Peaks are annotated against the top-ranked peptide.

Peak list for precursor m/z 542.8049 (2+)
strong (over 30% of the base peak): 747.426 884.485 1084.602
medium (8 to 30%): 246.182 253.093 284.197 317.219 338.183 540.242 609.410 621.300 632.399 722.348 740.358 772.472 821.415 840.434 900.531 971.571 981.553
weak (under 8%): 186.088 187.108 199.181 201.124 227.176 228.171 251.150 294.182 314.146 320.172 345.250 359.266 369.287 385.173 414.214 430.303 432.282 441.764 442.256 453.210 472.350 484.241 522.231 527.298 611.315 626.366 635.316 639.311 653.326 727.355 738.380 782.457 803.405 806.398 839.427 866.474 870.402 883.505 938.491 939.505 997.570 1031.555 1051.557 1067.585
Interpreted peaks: {"884.485": "y8", "1084.602": "p", "747.426": "y7", "246.182": "y2", "821.415": "b8-H2O", "722.348": "b7-H2O", "740.358": "b7", "632.399": "y6", "338.183": "b3", "253.093": "int. HD", "540.242": "b5", "453.210": "b4", "320.172": "b3-H2O", "653.326": "b6", "187.108": "int. SV", "635.316": "b6-H2O", "522.231": "b5-H2O", "997.570": "y9", "839.427": "b8", "201.124": "b2", "866.474": "y8-H2O", "432.282": "y4", "228.171": "y2-H2O", "251.150": "int. LH", "938.491": "b9", "345.250": "y3"}
Call: SLHDSLSVVK, 99%
Mods: none | Elemental formula: C47H81N13O16 | Monoisotopic mass: 1083.5924 Da | Precursor error: +2.6 ppm | Intensity explained: 63% | Backbone bonds with an ion: 9 of 9 | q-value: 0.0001 | Source protein: T-complex protein 1 subunit alpha (TCP1, P12612) | Residues whose order the peaks leave open: none

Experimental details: Organism(s): Saccharomyces cerevisiae. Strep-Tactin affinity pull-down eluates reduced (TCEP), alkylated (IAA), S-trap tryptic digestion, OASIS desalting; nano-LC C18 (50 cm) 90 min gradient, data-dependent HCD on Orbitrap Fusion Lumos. For digestion, trypsin was used. The data come from Orbitrap Fusion Lumos. Where isotope peaks gave a fragment's charge, it was converted to its singly charged m/z.